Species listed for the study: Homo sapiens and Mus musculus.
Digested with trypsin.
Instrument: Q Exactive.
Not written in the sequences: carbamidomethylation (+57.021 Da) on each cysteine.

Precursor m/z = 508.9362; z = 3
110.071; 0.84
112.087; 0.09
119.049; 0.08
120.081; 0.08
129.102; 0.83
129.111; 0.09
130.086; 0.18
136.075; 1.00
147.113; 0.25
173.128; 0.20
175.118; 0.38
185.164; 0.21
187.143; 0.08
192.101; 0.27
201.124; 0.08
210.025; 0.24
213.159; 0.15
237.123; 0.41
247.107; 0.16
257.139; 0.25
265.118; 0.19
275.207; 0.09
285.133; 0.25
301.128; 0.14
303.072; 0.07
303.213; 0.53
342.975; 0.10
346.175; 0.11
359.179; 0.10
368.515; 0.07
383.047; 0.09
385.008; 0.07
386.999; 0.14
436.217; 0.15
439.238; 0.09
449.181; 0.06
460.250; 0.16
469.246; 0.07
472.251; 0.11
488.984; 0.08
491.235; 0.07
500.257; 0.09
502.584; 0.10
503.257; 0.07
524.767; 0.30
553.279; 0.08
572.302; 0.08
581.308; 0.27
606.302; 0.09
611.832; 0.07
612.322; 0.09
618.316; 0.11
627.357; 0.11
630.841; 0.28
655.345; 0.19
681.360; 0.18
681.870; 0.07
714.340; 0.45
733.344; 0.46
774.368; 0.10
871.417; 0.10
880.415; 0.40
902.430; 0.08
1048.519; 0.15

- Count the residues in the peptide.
  Its length is 13 residues.

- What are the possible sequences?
  YTVLAENKSDEKK
Chance of being right: 99%

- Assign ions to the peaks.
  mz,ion
136.075,Imm-Y
129.102,y1-H2O+
237.123,a2+
524.767,y9++
630.841,y11++
581.308,y10++
147.113,y1+
265.118,b2+
130.086,y1-NH3+
681.360,y12++
247.107,b2-H2O+
460.250,b8++
1048.519,y9+
346.175,b3-H2O+
774.368,b7-NH3+
606.302,y5+
275.207,y2+
572.302,y10-H2O++
503.257,precursor-NH3+++

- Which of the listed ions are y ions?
  y1, y2, y5, y9, y10, y11 and y12.